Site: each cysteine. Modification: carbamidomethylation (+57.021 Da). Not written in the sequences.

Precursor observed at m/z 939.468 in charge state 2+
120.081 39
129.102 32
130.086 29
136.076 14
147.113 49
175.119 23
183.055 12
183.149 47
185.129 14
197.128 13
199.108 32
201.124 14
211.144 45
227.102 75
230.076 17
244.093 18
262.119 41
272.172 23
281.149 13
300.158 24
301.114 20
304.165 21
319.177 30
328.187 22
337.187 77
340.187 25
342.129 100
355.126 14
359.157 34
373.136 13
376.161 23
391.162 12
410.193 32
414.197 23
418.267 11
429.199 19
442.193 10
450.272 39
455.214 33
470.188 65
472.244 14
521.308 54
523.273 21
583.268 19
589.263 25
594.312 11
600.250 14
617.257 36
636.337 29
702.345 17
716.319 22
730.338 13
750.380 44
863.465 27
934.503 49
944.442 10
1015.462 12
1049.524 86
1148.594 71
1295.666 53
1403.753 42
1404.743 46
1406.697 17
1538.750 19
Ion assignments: 342.13 is int PED, 1049.52 is y9, 337.19 is y2, 227.10 is int PE, 1148.59 is y10, 470.19 is int PEDQ, 521.31 is y4, 1295.67 is y11, 147.11 is y1, 934.50 is y8, 183.15 is a2, 211.14 is b2, 750.38 is y6, 450.27 is y3, 120.08 is immonium F, 617.26 is int PEDQF, 455.21 is b4, 199.11 is int PE-CO, 129.10 is y1-H2O, 319.18 is y2-H2O, 636.34 is y5, 130.09 is y1-NH3, 863.47 is y7, 340.19 is b3, 300.16 is int DAL, 414.20 is int DALN, 304.17 is int LW(kyn), 301.11 is int NDA, 583.27 is b5, 1538.75 is y13, 244.09 is int DQ, 1406.70 is y12-NH3, 230.08 is int ND, 702.35 is a6, 185.13 is int AL, 355.13 is int EDQ-H2O, 373.14 is int EDQ, 730.34 is b6, 391.16 is int DQF, 1015.46 is b9, 944.44 is b8
Best candidate: LPEDQFVDALNDALW(kyn)K (0.90)
Modified residues: oxidation to kynurenine on W15 | Calculated monoisotopic mass: 1876.9207 Da | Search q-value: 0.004 | Residues whose order the peaks leave open: L1-P2

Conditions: Organisms in this study: Spodoptera frugiperda and Trichoplusia ni. Experimental condition: strain: Sf21; material: cells; extract: tryptic peptides, high pH reversed-phase prefractionated; method: MaxQuant Andromeda peak list, HCD FTMS. The digestion used trypsin. Multiply charged fragments may be listed at their singly charged m/z, since the data were charge-deconvoluted.